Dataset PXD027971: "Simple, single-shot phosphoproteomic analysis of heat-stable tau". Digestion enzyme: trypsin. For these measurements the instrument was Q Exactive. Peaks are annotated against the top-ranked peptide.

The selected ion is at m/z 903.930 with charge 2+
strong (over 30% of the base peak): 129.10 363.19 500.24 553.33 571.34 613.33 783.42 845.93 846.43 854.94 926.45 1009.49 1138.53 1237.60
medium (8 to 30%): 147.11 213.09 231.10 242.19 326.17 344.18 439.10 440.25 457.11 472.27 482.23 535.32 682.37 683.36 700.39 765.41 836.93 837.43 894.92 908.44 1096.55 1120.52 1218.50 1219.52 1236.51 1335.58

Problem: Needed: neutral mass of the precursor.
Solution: Result 1805.845 Da; calc: (m/z − 1.00728) × 2.

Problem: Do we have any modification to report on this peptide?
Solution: Yes, the following: phosphorylation on T7.

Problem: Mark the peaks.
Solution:
129.10	y1-18
147.11	y1
213.09	b2-18
231.10	b2
242.19	int. IK
326.17	b3-18
344.18	b3
363.19	y3
472.27	b4
482.23	y4-18
500.24	y4
553.33	b5-18
571.34	b5
613.33	y5
682.37	b6-18
683.36	b6-17
700.39	b6
783.42	b7-98
854.94	parent-98^2+
894.92	parent-18^2+
908.44	y8-18
926.45	y8
1009.49	y9-98
1096.55	b10-98
1138.53	y10-98
1218.50	y10-18
1236.51	y10
1237.60	y11-98
1335.58	y11

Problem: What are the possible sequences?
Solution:
1. ETIKVET(ph)PTDIHSEK, probability 0.99